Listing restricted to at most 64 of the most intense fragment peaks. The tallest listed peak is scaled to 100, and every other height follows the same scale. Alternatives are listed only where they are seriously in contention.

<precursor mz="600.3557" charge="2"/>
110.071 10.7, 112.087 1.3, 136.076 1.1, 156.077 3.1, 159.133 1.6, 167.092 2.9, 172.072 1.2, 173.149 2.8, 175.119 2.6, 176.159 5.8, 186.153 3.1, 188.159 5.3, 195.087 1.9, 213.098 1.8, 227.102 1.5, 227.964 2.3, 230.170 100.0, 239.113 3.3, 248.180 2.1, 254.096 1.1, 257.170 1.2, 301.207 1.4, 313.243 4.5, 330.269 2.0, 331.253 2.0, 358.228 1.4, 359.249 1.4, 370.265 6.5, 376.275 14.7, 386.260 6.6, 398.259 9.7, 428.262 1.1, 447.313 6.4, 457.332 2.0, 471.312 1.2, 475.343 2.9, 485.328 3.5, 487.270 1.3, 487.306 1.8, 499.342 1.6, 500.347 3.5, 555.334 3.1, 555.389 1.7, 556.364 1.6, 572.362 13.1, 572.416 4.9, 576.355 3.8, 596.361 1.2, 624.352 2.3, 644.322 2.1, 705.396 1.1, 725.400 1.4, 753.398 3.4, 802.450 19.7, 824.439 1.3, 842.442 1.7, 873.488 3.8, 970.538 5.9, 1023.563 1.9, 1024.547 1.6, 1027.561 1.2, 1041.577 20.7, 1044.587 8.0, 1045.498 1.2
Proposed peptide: [TMT6plex]-PAPEEAK[TMT6plex]
Match probability: 99%
Calculated monoisotopic mass: 1198.6963 Da
Matched intensity: 52%
Backbone bonds with an ion: 6 of 6
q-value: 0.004
From protein: Titin (sls, Q9I7U4)
Protein positions: 5957-5963
Protein's organism: Drosophila melanogaster
Measured neutral mass: 1198.697 Da
Residues the ladder does not order: none
Peak annotations:
110.071 10.7 [?], 112.087 1.3 [?], 136.076 1.1 [?], 156.077 3.1 [?], 159.133 1.6 [?], 167.092 2.9 [?], 172.072 1.2 [?], 173.149 2.8 [?], 175.119 2.6 [?], 176.159 5.8 [?], 186.153 3.1 [?], 188.159 5.3 [?], 195.087 1.9 [?], 213.098 1.8 [?], 227.102 1.5 [?], 227.964 2.3 [?], 230.170 100.0 [whole tag], 239.113 3.3 [?], 248.180 2.1 [?], 254.096 1.1 [?], 257.170 1.2 [?], 301.207 1.4 [?], 313.243 4.5 [?], 330.269 2.0 [?], 331.253 2.0 [?], 358.228 1.4 [?], 359.249 1.4 [y(1)-NH3], 370.265 6.5 [a(2)], 376.275 14.7 [y(1)], 386.260 6.6 [?], 398.259 9.7 [b(2)], 428.262 1.1 [?], 447.313 6.4 [y(2)], 457.332 2.0 [?], 471.312 1.2 [?], 475.343 2.9 [?], 485.328 3.5 [?], 487.270 1.3 [?], 487.306 1.8 [?], 499.342 1.6 [?], 500.347 3.5 [?], 555.334 3.1 [?], 555.389 1.7 [?], 556.364 1.6 [?], 572.362 13.1 [?], 572.416 4.9 [?], 576.355 3.8 [y(3)], 596.361 1.2 [a(4)], 624.352 2.3 [b(4)], 644.322 2.1 [?], 705.396 1.1 [y(4)], 725.400 1.4 [a(5)], 753.398 3.4 [b(5)], 802.450 19.7 [y(5)], 824.439 1.3 [b(6)], 842.442 1.7 [?], 873.488 3.8 [y(6)], 970.538 5.9 [?], 1023.563 1.9 [?], 1024.547 1.6 [?], 1027.561 1.2 [?], 1041.577 20.7 [?], 1044.587 8.0 [?], 1045.498 1.2 [?]

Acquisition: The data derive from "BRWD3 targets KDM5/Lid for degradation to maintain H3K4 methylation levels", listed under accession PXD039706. The sample was taken from Drosophila melanogaster. Sample conditions: material: embryos; time: 18-24 h after egg laying; extract: anti-HA immunoprecipitation; mixed conditions: BRWD3-HA IP and Oregon-R control IP, 3 replicates each. Digestion enzyme: trypsin. The instrument was Orbitrap Fusion, and the fragmentation method was HCD.